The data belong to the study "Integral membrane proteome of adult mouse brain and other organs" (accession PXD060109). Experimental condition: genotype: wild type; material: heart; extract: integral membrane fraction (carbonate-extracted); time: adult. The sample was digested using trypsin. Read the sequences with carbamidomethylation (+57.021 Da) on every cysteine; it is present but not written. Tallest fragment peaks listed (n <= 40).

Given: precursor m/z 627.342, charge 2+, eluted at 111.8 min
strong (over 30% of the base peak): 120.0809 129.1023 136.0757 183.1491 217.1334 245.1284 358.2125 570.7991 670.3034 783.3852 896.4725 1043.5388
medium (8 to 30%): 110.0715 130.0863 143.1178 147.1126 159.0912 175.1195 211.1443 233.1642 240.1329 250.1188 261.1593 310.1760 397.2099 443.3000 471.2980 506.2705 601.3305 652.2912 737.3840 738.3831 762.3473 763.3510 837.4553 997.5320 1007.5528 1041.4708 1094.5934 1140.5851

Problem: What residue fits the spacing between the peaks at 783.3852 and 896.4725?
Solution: For a gap of 113.0873, the match is leucine or isoleucine (L/I), with residue mass 113.0841.

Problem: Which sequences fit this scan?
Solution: LPGQACRIPNK [0.99]

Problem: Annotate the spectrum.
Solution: 129.1023 -> y1-H2O, 130.0863 -> y1-NH3, 147.1126 -> y1, 183.1491 -> a2, 211.1443 -> b2, 261.1593 -> y2, 358.2125 -> y3, 471.2980 -> y4, 570.7991 -> y10++, 670.3034 -> int(PGQACR), 783.3852 -> b7, 896.4725 -> b8, 1043.5388 -> y9, 1140.5851 -> y10

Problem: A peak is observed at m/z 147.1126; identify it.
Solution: The peak at m/z 147.1126 belongs to y1, i.e. the last residue (K), charge 1+.

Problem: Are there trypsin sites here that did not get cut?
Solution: The enzyme failed to cut after R7, giving a count of 1.

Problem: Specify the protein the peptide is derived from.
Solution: Jouberin (Ahi1, Q8K3E5), residues 440 to 450.